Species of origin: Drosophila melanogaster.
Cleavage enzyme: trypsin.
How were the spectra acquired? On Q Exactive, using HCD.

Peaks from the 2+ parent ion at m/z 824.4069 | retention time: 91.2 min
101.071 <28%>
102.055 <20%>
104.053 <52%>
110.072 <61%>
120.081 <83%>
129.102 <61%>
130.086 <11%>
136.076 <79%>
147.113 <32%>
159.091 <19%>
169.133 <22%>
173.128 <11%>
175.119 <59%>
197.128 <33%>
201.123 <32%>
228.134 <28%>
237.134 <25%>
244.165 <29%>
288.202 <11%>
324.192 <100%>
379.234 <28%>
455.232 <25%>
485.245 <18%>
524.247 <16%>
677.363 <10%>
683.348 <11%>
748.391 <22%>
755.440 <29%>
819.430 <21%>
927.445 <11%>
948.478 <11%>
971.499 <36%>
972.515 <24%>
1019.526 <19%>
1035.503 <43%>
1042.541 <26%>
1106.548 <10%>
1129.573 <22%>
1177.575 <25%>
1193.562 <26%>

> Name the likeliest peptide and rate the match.
(pyro)-QVLMSASEAAEM(ox)ILR
Reliability: 99%
Not ruled out: none close

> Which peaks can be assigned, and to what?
{"101.071": "imm(Q)", "102.055": "imm(E)", "104.053": "imm(M)", "175.119": "y_1", "288.202": "y_2", "324.192": "b_3", "455.232": "b_4", "524.247": "b_5-H2O", "677.363": "y_5", "748.391": "y_6", "755.440": "y_7-CH4SO", "819.430": "y_7", "948.478": "y_8", "1035.503": "y_9", "1106.548": "y_10", "1129.573": "y_11-CH4SO", "1193.562": "y_11"}

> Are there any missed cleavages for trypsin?
It has none.

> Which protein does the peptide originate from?
T-complex protein 1 subunit beta (CCT2, Q9W392), residues 502 to 516.